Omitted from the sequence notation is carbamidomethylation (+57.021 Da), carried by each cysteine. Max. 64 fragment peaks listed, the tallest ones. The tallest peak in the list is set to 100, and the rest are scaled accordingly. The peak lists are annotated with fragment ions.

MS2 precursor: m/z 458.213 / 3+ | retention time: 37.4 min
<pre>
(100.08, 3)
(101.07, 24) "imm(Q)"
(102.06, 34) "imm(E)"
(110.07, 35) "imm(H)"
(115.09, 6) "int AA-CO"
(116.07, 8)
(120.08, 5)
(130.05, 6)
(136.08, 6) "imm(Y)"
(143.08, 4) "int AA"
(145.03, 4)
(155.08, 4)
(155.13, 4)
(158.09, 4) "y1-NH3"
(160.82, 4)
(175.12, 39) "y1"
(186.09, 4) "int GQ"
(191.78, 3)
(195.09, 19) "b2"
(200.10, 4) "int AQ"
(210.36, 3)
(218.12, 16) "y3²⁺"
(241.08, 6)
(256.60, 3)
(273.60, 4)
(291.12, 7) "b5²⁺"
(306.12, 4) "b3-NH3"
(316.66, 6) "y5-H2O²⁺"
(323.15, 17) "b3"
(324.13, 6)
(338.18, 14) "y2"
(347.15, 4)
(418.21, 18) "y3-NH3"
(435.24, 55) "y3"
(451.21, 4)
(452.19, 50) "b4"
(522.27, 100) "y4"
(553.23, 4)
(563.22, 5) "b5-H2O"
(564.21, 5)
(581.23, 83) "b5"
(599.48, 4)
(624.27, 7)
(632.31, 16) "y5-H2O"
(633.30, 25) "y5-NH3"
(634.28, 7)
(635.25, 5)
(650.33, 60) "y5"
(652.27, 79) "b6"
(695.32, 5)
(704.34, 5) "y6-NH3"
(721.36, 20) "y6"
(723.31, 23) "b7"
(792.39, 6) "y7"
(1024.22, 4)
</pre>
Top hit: HGQEEAAQSPYR 0.99
Modifications: none
Matched intensity: 87%
Organism: Homo sapiens
Precursor neutral mass: 1371.617 Da

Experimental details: Source organism: Homo sapiens. Sample details: material: cultured cells; method: SILAC triplex (light, medium, heavy), Q Exactive HCD DDA; mixed cell types: embryonic stem cells, embryonic stem cell-derived MSC, bone marrow-derived MSC; extract: cytosolic protein fraction; fraction: 3. Digest: trypsin. Ion dissociation was performed by HCD.